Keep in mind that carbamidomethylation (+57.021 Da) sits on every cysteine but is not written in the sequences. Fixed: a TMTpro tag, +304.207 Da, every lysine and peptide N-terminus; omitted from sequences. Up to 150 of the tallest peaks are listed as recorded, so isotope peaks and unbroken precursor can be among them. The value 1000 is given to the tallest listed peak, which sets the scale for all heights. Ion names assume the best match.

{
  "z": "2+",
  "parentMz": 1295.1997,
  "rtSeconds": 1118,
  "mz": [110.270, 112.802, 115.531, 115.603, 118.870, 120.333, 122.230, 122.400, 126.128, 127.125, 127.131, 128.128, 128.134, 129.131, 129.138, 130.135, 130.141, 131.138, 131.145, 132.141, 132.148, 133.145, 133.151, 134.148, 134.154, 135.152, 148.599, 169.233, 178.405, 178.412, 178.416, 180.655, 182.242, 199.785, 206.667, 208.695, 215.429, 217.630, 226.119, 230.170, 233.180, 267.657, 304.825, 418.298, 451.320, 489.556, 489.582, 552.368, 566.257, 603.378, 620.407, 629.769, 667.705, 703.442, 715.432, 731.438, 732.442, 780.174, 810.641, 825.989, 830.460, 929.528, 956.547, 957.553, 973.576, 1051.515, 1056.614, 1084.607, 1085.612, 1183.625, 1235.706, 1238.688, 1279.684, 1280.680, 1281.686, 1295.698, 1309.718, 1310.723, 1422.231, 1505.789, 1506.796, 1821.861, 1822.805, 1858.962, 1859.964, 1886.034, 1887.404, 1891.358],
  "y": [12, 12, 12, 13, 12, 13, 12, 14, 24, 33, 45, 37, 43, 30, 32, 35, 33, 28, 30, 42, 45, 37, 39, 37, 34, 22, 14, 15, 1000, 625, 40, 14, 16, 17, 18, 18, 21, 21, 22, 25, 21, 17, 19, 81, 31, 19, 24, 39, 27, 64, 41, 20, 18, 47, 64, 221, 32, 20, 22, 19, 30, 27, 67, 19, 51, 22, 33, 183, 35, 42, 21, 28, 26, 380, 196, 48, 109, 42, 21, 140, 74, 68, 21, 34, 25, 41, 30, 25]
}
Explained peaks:
| m/z | ion |
|---|---|
| 451.32 | y1 +K |
| 552.37 | y2 +T |
| 715.43 | y3 +Y |
| 830.46 | y4 +D |
| 1183.63 | y7 +PQQ |
| 1280.68 | y8 +P |
| 1505.79 | y11 +PGA |
| 1858.96 | y14 +PQQ |
| 418.30 | b1 +I |
| 603.38 | b3 +GQ |
| 731.44 | b4 +Q |
| 956.55 | b6 +PQ |
| 1084.61 | b7 +Q |
| 1238.69 | b9 +PG |
| 1309.72 | b10 +A |
| 703.44 | a4 |
| 1056.61 | a7 |
| 226.12 | internal PGA |
| 566.26 | internal PPQQD |
| 126.13 | reporter |
| 127.13 | reporter |
| 127.13 | reporter |
| 128.13 | reporter |
| 128.13 | reporter |
| 129.13 | reporter |
| 129.14 | reporter |
| 130.14 | reporter |
| 130.14 | reporter |
| 131.14 | reporter |
| 131.15 | reporter |
| 132.14 | reporter |
| 132.15 | reporter |
| 133.15 | reporter |
| 133.15 | reporter |
| 134.15 | reporter |
| 134.15 | reporter |
| 135.15 | reporter |
| 732.44 | b4 iso1 |
| 957.55 | b6 iso1 |
| 1085.61 | b7 iso1 |
| 1281.69 | y8 iso1 |
| 1310.72 | b10 iso1 |
| 1506.80 | y11 iso1 |
| 1859.96 | y14 iso1 |
Ranked matches: {"IGQQPQQPGAPPQQDYTK": "99%"}
PTMs: only the fixed ones | Chemical formula: C102[13C]14H183N27[15N]4O35 | Protein's organism: Homo sapiens

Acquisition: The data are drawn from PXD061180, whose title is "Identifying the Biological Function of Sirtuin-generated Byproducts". Sample organism: Homo sapiens. The sample: strain: HCT116; material: cell lysate; extract: soluble fraction after 48-58 °C heat gradient; multiplexed treatments: water control, O-acetyl-ADP-ribose, ADP-ribose, nicotinamide, NAD, AMP (1 mM each). Protease: trypsin. Note that the data were acquired on Orbitrap Fusion Lumos with HCD fragmentation.